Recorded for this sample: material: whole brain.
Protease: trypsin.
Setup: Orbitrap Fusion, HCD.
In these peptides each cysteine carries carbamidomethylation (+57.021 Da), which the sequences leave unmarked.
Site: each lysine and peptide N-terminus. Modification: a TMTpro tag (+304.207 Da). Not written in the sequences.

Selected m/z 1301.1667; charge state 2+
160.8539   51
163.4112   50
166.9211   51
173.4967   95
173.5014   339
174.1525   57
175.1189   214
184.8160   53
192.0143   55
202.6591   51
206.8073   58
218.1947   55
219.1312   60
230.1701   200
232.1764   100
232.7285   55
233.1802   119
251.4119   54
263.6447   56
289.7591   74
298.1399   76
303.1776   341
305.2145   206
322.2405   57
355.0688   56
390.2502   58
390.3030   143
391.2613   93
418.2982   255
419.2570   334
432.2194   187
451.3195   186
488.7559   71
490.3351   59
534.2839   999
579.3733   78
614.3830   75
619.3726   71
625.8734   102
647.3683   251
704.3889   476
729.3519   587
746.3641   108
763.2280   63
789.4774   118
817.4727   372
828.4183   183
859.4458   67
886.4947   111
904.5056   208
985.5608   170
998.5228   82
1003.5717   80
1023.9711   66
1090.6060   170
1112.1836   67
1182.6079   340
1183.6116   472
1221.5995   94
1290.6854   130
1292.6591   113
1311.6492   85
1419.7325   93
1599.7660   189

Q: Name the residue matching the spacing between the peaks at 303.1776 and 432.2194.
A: For a gap of 129.0418, the match is glutamate (E), with residue mass 129.0426.

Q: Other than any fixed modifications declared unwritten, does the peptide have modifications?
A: Nope.

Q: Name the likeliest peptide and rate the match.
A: NDLGLSVSAEEPSAVVPAEEQR (0.99)

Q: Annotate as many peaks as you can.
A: y1 +R 175.1189; y2 +Q 303.1776; y3 +E 432.2194; y6 +PAE 729.3519; y7 +V 828.4183; y9 +AV 998.5228; y11 +PS 1182.6079; y12 +E 1311.6492; b1 +N 419.2570; b2 +D 534.2839; b3 +L 647.3683; b4 +G 704.3889; b5 +L 817.4727; b6 +S 904.5056; b7 +V 1003.5717; b8 +S 1090.6060; b10 +AE 1290.6854; b11 +E 1419.7325; b6-18 886.4947; b7-18 985.5608; a1 391.2613; a3 619.3726; a5 789.4774; precursor-17^2 1292.6591; internal PAE 298.1399; intact tag 305.2145; y11 isotope 1183.6116

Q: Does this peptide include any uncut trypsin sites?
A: None.

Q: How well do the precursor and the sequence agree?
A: The theoretical m/z is 1301.1700, which gives an error of -2.5 ppm.

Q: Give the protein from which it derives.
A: Transmembrane protein 132A (Tmem132a, Q80WF4), residues 695 to 716; it is shared, with other genes numbering 1.